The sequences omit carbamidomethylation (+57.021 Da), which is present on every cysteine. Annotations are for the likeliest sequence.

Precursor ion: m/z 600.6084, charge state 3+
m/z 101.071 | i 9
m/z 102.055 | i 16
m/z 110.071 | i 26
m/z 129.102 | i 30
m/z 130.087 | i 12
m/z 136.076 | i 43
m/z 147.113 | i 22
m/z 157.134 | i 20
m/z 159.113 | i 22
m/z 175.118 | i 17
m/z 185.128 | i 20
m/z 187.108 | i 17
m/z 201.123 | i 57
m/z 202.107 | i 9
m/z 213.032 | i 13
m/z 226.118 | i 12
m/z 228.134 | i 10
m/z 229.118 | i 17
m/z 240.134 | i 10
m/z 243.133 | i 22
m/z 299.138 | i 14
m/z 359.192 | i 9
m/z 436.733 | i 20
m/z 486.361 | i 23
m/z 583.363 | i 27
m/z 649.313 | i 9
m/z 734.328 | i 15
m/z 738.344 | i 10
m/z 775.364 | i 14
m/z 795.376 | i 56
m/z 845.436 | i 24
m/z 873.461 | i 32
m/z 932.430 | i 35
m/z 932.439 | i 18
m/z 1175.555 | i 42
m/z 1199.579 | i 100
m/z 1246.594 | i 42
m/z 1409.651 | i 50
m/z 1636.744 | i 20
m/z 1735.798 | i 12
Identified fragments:
mz,ion
175.118,y1
738.344,y8
795.376,y9
932.430,y10
1175.555,y13
1246.594,y14
1409.651,y15
187.108,b2
734.328,b16++
1636.744,y18-CH4SO
226.118,b3-H2O
159.113,a2
110.071,Imm-H
136.076,Imm-Y
Likeliest peptide: VSGM(ox)YAGSVHGGAGGYGTR
Estimated probability: 0.99
Other contenders: nothing close
Modifications: oxidation on M4
Monoisotopic mass: 1798.8057 Da
Precursor mass error: -1.3 ppm
Explained intensity: 42%
Bonds covered: 9 of 18
Source protein: Keratin 91 (krt91, Q6DHB6)
Residues: 34-52
Protein's organism: Danio rerio
Precursor neutral mass: 1798.803 Da

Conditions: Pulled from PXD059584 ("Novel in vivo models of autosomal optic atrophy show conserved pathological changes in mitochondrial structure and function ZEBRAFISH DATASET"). Taxonomy: Danio rerio. The sample: material: larval heads. Protein cleavage by trypsin. Tandem mass spectra were obtained on Q Exactive. Charge deconvolution was applied to those fragments whose charge was readable.